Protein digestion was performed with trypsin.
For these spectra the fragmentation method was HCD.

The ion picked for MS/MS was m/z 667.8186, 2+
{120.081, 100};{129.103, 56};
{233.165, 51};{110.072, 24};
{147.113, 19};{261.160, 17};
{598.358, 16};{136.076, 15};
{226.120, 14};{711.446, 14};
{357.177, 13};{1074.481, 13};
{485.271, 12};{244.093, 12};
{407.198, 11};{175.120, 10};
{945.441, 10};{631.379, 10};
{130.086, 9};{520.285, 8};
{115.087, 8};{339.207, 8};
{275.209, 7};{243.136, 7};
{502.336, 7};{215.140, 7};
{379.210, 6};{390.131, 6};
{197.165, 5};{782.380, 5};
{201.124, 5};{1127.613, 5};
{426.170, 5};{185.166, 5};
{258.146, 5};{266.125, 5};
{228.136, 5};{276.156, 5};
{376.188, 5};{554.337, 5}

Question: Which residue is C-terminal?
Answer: It is lysine (K).

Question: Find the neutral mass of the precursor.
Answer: Mass (neutral) 1333.623 Da, computed as (m/z − 1.00728) × 2.

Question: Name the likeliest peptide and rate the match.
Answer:
1. FLEYDFLMEK (prob. 99%)

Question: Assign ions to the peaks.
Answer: 147.11 y1, 276.16 y2, 407.20 y3, 520.29 y4, 782.38 y6, 945.44 y7, 1074.48 y8, 261.16 b2, 129.10 y1-H2O, 130.09 y1-NH3, 258.15 y2-H2O, 233.17 a2, 215.14 internal LE-CO, 243.14 internal LE, 376.19 internal DFL, 426.17 internal YDF, 120.08 imm. F, 136.08 imm. Y

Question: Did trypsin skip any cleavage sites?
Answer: No missed sites.